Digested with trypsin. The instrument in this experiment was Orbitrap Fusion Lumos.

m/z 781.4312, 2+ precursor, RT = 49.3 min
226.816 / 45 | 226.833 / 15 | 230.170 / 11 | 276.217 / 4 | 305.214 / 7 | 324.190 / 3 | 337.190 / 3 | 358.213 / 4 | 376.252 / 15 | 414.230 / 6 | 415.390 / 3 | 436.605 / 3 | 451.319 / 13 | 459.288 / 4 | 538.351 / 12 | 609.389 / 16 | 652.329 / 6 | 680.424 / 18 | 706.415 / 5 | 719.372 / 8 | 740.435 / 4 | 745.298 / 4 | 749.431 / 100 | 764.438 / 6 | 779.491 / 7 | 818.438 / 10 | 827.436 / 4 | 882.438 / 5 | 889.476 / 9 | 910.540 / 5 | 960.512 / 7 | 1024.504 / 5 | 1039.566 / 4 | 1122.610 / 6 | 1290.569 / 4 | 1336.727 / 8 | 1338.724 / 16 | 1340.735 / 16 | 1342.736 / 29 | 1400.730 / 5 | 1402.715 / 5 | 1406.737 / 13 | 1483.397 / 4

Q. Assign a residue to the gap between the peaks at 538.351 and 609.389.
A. Peak-to-peak difference 71.038; matches alanine (A), residue mass 71.037.

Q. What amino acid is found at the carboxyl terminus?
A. The residue is lysine (K).

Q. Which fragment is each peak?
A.
y1+ +K[TMTpro] 451.319
y2+ +S 538.351
y3+ +A 609.389
y4+ +A 680.424
y5+ +V 779.491
y6+ +M 910.540
b1+ +[TMTpro]-A 376.252
b3+ +M[Oxidation]E 652.329
b5+ +MV 882.438
b7+ +AA 1024.504
y8-CH4SO+ 1122.610
b2-CH4SO+ 459.288
b4-CH4SO+ 719.372
b5-CH4SO+ 818.438
b6-CH4SO+ 889.476
b7-CH4SO+ 960.512
parent-CH4SO++ 749.431
whole tag 305.214

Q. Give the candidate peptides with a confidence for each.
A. {"[TMTpro]-AM[Oxidation]EMVAASK[TMTpro]": "99%"}

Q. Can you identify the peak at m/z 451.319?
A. Peak at m/z 451.319, assigned y1+: the last residue (K), charge 1+.